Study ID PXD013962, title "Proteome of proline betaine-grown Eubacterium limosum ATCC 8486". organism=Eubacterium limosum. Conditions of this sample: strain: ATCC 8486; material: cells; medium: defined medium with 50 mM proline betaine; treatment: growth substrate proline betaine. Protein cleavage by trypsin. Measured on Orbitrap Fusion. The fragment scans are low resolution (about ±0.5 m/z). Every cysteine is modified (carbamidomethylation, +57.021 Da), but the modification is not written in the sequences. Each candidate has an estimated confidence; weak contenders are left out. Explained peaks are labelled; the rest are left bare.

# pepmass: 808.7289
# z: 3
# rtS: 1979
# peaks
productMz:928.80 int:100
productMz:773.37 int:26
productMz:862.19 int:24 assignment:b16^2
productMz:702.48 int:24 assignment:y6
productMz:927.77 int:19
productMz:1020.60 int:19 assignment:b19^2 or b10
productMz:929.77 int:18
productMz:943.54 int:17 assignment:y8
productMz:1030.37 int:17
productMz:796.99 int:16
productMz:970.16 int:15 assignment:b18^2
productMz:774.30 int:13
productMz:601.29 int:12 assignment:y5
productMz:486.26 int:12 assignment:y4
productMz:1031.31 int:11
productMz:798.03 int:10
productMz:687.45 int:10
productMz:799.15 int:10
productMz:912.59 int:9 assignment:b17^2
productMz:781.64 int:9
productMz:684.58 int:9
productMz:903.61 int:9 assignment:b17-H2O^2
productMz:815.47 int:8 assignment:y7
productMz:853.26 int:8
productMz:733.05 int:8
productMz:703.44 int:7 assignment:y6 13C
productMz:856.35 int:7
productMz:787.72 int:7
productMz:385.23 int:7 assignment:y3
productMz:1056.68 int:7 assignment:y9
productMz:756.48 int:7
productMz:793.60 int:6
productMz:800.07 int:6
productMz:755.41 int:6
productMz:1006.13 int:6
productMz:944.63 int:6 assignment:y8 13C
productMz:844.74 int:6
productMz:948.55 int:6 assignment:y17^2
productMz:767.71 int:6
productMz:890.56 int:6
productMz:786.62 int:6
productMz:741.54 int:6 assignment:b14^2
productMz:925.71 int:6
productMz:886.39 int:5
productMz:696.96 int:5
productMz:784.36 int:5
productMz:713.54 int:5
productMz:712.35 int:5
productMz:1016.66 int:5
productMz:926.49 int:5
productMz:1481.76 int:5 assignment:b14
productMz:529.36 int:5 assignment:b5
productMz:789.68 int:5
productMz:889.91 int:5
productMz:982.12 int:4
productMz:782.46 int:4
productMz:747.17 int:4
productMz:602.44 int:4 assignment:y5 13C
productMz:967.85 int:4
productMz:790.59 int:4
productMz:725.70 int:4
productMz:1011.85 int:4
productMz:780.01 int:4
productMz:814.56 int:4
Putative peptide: DGDKIN[+0.9840]GMTSNSFIQITDTPLR
Match confidence: 50%
Also possible: DGDKINGMTSN[+0.9840]SFIQITDTPLR (40%); something else (10%)
The site of the modification is ambiguous.
Precursor neutral mass: 2423.165 Da